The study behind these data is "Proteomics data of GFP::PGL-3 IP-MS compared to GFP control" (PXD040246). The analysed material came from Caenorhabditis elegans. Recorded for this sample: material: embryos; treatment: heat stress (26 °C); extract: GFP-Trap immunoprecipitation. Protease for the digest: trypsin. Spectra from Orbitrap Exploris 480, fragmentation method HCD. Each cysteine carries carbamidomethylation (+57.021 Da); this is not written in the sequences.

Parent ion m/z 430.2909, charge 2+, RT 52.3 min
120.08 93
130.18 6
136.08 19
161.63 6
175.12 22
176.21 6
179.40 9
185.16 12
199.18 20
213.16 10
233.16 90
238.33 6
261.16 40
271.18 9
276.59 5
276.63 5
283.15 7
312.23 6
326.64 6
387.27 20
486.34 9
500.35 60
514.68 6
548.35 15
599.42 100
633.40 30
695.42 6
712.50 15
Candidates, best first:
1) FLVLVIR (confidence 98%)
Elemental formula: C43H74N10O8 | Calculated monoisotopic mass: 858.5691 Da | Error: -2.2 ppm | Share of listed intensity explained: 75% | Bond coverage: 5 of 6 | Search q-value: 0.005 | Species: Caenorhabditis elegans | Precursor neutral mass: 858.567 Da | Order not shown by the fragments: V5-I6
Matched peaks:
- 175.12: y1 +R
- 387.27: y3 +VI
- 500.35: y4 +L
- 599.42: y5 +V
- 712.50: y6 +L
- 261.16: b2 +FL
- 271.18: y2-NH3
- 233.16: a2
- 185.16: internal-LV-CO
- 213.16: internal-LV
- 312.23: internal-VLV
- 120.08: Imm-F